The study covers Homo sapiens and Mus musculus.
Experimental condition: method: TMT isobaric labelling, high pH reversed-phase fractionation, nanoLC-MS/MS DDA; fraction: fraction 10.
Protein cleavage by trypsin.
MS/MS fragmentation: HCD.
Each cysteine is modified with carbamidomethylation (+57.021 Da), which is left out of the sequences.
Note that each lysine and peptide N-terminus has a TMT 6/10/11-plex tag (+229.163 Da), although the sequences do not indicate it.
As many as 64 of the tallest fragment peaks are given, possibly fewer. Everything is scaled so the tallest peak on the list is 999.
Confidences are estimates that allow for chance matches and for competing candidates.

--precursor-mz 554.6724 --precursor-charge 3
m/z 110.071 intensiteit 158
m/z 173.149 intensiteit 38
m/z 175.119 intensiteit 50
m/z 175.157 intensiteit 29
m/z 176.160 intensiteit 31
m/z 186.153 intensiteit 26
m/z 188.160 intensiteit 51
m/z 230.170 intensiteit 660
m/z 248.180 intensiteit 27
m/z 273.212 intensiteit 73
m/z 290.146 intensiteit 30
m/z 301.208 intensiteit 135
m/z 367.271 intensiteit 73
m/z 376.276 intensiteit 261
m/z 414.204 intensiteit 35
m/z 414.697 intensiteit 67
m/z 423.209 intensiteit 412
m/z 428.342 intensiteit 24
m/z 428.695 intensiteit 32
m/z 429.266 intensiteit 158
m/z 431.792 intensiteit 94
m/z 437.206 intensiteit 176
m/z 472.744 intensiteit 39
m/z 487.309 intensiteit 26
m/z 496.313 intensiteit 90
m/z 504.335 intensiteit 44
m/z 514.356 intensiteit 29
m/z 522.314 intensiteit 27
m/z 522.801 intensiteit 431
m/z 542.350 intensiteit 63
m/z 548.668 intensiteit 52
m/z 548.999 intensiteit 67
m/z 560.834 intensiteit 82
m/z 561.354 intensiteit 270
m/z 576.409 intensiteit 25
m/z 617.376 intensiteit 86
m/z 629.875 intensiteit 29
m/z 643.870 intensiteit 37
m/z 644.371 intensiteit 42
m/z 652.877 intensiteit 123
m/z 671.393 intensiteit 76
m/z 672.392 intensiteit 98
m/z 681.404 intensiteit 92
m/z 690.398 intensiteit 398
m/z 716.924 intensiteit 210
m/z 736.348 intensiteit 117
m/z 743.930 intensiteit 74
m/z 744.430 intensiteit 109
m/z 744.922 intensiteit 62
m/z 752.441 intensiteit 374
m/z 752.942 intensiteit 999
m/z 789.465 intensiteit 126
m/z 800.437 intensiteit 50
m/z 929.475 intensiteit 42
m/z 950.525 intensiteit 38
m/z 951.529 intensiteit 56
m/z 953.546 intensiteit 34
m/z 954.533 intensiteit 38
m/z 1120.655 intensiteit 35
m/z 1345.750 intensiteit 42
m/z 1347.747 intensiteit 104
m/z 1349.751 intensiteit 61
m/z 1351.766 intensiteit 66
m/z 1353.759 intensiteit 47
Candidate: AQIEEEKK (about even); or AQLEEEKK (about even)
Precursor neutral mass: 1660.995 Da
Assigned peaks (top candidate): 230.17 cleaved tag, 273.21 a1, 301.21 b1, 367.27 y2^2, 376.28 y1, 429.27 b2, 431.79 y3^2, 487.31 y4-H2O^2, 496.31 y4^2, 514.36 a3, 542.35 b3, 548.67 precursor-H2O^3, 549.00 precursor-NH3^3, 560.83 y5^2, 617.38 y6^2, 643.87 b7^2, 644.37 b7^2 iso1, 671.39 b4, 681.40 y7^2, 800.44 b5, 929.48 b6, 1120.66 y5